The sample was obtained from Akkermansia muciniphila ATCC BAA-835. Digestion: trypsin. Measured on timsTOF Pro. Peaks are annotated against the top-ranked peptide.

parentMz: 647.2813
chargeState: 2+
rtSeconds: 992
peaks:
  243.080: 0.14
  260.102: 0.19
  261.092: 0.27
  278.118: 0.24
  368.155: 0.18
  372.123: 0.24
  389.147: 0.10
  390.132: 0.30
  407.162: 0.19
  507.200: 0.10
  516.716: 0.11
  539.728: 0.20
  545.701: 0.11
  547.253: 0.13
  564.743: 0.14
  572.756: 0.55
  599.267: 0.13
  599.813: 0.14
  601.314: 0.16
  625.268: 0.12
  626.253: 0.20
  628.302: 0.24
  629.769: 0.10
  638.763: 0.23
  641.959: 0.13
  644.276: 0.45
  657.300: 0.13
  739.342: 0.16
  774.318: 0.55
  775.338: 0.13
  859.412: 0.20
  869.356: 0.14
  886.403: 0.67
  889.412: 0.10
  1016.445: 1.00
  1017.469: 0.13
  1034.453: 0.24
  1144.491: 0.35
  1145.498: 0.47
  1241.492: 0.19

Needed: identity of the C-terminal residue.
Methionine, symbol M.

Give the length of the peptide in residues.
Number of residues: 10.

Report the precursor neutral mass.
1292.548 Da [(m/z − 1.00728) × 2].

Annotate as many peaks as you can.
243.08 b2-NH3 | 260.10 b2 | 261.09 y2-NH3 | 278.12 y2 | 368.16 int THE | 389.15 y3-H2O | 390.13 y3-NH3 | 407.16 y3 | 572.76 b9 2+ | 638.76 prec-NH3 2+ | 774.32 b6 | 1016.45 b8 | 1034.45 y8 | 1144.49 b9 | 1145.50 y9-NH3

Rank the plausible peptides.
1. MQFTHEIEQM (0.99)

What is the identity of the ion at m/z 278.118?
m/z 278.118 is y2: the last 2 residues (QM), charge 1+.

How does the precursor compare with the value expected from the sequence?
From the calculated m/z, 647.2837, an error of -3.8 ppm follows.

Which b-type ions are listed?
b2, b6, b8 and b9.